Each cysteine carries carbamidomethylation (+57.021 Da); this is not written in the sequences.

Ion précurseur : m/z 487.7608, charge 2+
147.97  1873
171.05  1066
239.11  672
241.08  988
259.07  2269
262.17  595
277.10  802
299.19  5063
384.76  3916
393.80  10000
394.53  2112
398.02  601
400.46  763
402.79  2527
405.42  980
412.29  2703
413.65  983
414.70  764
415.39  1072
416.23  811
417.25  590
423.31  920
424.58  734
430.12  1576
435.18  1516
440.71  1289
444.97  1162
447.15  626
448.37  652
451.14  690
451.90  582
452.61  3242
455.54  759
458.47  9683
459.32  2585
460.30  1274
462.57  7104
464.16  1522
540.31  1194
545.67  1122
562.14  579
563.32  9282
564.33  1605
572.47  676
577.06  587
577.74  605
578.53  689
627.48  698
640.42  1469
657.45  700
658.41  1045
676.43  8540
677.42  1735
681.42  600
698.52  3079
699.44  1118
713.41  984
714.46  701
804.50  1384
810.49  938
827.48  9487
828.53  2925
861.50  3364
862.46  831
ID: LGQIKSAEE
Confidence: 0.99
Formula: C41H71N11O16; Matched intensity: 48%; Species: Schizosaccharomyces pombe; Precursor neutral mass: 973.507 Da; Residues the ladder does not order: none
Assigned peaks: 827.48 is b8, 563.32 is y5, 676.43 is y6, 299.19 is b3, 861.50 is y8, 698.52 is b7, 828.53 is b8 M+1, 412.29 is b4, 402.79 is y7^2, 147.97 is y1, 677.42 is y6 M+1, 564.33 is y5 M+1, 435.18 is y4, 804.50 is y7, 540.31 is b5, 699.44 is b7 M+1, 171.05 is b2, 658.41 is y6-H2O, 810.49 is b8-NH3, 862.46 is y8 M+1, 277.10 is y2, 627.48 is b6, 681.42 is b7-NH3

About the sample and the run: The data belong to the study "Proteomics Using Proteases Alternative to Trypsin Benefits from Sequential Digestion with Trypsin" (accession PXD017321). The sample analysed here came from Schizosaccharomyces pombe OY26. Note that the data were acquired on LTQ Orbitrap Elite with CID fragmentation. Fragment tolerance: 0.5 m/z.